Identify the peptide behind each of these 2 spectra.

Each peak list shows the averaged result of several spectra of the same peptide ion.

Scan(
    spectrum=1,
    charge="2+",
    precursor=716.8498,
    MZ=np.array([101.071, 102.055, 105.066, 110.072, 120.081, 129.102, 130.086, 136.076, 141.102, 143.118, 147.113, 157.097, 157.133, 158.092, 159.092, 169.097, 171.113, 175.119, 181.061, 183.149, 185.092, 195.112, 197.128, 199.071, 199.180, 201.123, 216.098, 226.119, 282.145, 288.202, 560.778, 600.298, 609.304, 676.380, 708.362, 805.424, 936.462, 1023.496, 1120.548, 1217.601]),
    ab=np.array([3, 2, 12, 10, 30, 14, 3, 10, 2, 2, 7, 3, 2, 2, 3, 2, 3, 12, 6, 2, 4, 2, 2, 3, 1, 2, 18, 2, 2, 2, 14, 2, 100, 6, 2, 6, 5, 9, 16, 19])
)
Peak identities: 175.119 -> y1, 288.202 -> y2, 676.380 -> y6, 805.424 -> y7, 936.462 -> y8, 1023.496 -> y9, 1120.548 -> y10, 560.778 -> y10++, 1217.601 -> y11, 609.304 -> y11++, 216.098 -> b2, 158.092 -> y1-NH3, 600.298 -> y11-H2O++, 199.071 -> b2-NH3, 157.097 -> internal PS-CO, 185.092 -> internal PS, 195.112 -> internal PP, 226.119 -> internal QP, 282.145 -> internal PPS, 101.071 -> Imm-Q, 102.055 -> Imm-E
Proposed peptides:
#1 SQPPSMESAMVLR | almost certain, 99%
Protein match: Cellulose synthase operon protein C (bcsC, P37650); Taxon: Escherichia coli

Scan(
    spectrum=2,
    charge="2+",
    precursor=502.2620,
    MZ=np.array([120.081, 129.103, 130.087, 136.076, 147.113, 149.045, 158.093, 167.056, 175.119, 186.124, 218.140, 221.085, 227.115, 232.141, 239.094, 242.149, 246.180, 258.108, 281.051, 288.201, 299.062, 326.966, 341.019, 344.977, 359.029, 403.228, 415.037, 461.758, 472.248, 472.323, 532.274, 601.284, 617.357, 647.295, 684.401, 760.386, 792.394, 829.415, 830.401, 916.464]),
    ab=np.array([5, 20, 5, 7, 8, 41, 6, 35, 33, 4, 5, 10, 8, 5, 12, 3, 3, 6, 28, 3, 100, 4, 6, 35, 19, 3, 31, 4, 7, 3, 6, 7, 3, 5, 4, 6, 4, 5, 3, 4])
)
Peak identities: 175.119 -> y1, 403.228 -> y3, 532.274 -> y4, 647.295 -> y5, 760.386 -> y6, 916.464 -> y7, 472.248 -> b4, 601.284 -> b5, 829.415 -> b7, 158.093 -> y1-NH3, 227.115 -> b2-NH3
Proposed peptides:
#1 SRLDEIDR | highly likely, 90%

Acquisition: The biological material was derived from Escherichia coli. The fragmentation method was HCD.